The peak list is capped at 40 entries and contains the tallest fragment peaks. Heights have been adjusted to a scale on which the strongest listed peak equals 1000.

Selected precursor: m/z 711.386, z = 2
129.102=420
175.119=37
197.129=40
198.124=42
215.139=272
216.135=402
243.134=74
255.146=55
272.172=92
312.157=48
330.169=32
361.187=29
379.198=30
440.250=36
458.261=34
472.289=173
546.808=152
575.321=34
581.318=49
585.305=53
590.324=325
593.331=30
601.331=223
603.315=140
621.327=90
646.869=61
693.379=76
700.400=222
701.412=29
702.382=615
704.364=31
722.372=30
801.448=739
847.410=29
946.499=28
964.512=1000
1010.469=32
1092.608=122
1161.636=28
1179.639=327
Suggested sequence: EISKYTVESLPR
How sure: 99%
Chemical formula: C63H104N16O21 | Monoisotopic mass: 1420.7562 Da | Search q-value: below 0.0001 | From protein: Carbamoyl-phosphate synthase, large subunit (Celly_0164, F0RGH4) | Position in protein: 474-485 | Protein's organism: Cellulophaga lytica | Measured neutral mass: 1420.757 Da
Peak annotations:
| m/z | ion |
|---|---|
| 175.12 | y1 |
| 272.17 | y2 |
| 472.29 | y4 |
| 601.33 | y5 |
| 700.40 | y6 |
| 801.45 | y7 |
| 964.51 | y8 |
| 1092.61 | y9 |
| 546.81 | y9 2+ |
| 1179.64 | y10 |
| 590.32 | y10 2+ |
| 646.87 | y11 2+ |
| 243.13 | b2 |
| 330.17 | b3 |
| 458.26 | b4 |
| 621.33 | b5 |
| 722.37 | b6 |
| 255.15 | y2-NH3 |
| 946.50 | y8-H2O |
| 1161.64 | y10-H2O |
| 581.32 | y10-H2O 2+ |
| 312.16 | b3-H2O |
| 440.25 | b4-H2O |
| 603.32 | b5-H2O |
| 704.36 | b6-H2O |
| 215.14 | a2 |
| 593.33 | a5 |
| 702.38 | p-H2O 2+ |
| 198.12 | int. SK-H2O |
| 216.14 | int. SK |
| 361.19 | int. SKY-H2O |
| 379.20 | int. SKY |

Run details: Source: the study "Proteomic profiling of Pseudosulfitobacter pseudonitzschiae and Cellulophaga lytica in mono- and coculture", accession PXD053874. The study covers Cellulophaga lytica and Pseudosulfitobacter pseudonitzschiae. The sample: material: cells from agar colonies; medium: RMAR agar (1.2% agar). Proteins were proteolysed with trypsin. Instrument: Orbitrap Exploris 480, HCD.